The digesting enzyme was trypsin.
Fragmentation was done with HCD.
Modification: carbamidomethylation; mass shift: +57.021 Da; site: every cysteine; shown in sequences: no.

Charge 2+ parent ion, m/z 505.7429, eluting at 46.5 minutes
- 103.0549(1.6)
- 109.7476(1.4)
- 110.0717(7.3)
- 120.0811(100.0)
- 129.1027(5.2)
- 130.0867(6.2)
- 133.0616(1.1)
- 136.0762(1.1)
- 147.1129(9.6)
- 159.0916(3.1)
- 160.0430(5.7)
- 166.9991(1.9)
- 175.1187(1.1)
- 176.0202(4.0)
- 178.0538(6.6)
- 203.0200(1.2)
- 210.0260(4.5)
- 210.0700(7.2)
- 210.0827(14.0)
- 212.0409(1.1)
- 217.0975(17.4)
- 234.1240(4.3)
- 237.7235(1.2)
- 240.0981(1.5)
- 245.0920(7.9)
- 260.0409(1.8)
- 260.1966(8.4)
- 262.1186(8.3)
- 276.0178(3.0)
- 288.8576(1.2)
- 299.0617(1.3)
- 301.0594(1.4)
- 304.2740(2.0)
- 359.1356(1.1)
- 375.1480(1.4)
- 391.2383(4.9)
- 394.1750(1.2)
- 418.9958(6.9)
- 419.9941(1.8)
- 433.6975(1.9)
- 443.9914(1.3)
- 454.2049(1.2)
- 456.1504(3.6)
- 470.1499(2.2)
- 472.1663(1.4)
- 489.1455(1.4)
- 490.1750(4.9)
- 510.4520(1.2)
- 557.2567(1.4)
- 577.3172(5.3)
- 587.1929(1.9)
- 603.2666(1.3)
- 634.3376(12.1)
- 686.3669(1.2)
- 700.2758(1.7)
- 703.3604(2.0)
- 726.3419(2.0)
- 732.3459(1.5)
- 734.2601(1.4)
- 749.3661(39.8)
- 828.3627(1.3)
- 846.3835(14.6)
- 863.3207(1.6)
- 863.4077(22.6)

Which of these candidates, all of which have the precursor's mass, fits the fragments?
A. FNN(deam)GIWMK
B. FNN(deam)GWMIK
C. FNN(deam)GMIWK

Answer: B, FNN(deam)GWMIK. Matched b and y ions stand at 6 for A, 8 for B and 6 for C.

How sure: 0.99
Interpreted peaks: y1 at 147.1129; y2 at 260.1966; y3 at 391.2383; y4 at 577.3172; y5 at 634.3376; y6 at 749.3661; y7 at 863.4077; b2 at 262.1186; y1-H2O at 129.1027; y1-NH3 at 130.0867; y6-NH3 at 732.3459; y7-NH3 at 846.3835; b2-NH3 at 245.0920; b3-H2O at 359.1356; b6-NH3 at 734.2601; a2 at 234.1240; int. GWM at 375.1480; int. N(deam)GWM at 490.1750; immonium F at 120.0811; immonium W at 159.0916